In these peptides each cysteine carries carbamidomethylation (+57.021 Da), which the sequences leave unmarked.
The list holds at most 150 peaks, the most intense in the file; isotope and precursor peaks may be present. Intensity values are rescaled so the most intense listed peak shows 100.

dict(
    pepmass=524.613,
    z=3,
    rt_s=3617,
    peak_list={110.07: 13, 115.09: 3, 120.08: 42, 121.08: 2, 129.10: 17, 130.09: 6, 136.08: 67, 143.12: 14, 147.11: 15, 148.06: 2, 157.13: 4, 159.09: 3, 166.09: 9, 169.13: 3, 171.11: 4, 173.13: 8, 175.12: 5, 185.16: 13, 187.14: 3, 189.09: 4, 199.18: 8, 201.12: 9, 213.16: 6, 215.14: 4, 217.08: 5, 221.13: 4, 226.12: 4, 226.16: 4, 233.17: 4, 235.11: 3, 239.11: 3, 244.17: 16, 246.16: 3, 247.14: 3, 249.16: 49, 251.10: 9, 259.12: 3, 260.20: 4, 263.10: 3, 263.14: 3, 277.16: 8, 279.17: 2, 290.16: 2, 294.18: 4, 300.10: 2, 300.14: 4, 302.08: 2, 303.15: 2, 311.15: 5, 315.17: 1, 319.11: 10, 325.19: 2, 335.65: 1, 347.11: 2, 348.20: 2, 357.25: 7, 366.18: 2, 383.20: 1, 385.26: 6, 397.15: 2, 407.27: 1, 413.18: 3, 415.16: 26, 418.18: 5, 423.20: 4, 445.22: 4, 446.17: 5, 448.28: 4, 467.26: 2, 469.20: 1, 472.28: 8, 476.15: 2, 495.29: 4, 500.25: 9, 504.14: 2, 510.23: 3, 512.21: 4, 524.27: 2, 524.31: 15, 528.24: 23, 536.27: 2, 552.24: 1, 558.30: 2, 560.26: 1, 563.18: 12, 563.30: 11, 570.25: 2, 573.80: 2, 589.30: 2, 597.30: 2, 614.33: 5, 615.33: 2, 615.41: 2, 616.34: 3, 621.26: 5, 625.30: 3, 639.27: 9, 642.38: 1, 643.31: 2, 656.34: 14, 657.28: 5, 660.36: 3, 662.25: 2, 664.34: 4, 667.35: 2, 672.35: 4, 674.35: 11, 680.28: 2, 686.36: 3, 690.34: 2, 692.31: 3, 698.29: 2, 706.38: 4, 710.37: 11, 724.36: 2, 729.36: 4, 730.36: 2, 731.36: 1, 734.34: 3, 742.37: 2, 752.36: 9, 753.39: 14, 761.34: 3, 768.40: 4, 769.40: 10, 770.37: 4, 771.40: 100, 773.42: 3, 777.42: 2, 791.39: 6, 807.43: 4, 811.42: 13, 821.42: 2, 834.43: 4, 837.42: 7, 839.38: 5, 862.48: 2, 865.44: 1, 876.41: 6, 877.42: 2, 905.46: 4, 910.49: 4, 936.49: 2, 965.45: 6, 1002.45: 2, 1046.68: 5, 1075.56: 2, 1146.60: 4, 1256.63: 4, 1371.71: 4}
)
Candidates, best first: {"ISPQAGLHTMELFK": "probable, 90%"}
PTMs: none
Chemical formula: C71H114N18O20S
Theoretical neutral mass: 1570.8177 Da
Explained intensity: 16%
Bond coverage: 9 of 13
Stretches of unproven order: I1-S2, P3-Q4, G6-L7, M10-E11
Ions assigned: imm H at 110.07, imm F at 120.08, imm F iso1 at 121.08, y1-H2O at 129.10, y1-NH3 at 130.09, y1 at 147.11, a2 at 173.13, b2 at 201.12, y2-NH3 at 277.16, y2 at 294.18, y3 at 407.27, y10 2+ at 573.80, y5 at 667.35, y12 2+ at 686.36, y6 at 768.40, y7 at 905.46, y9 at 1075.56, y10 at 1146.60, y12 at 1371.71

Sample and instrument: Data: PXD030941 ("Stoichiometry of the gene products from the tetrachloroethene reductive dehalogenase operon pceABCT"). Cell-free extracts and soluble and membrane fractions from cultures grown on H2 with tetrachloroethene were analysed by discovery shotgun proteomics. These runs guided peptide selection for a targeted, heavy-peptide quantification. Digestion enzyme: trypsin. Mass spectrometer: Orbitrap Exploris 480.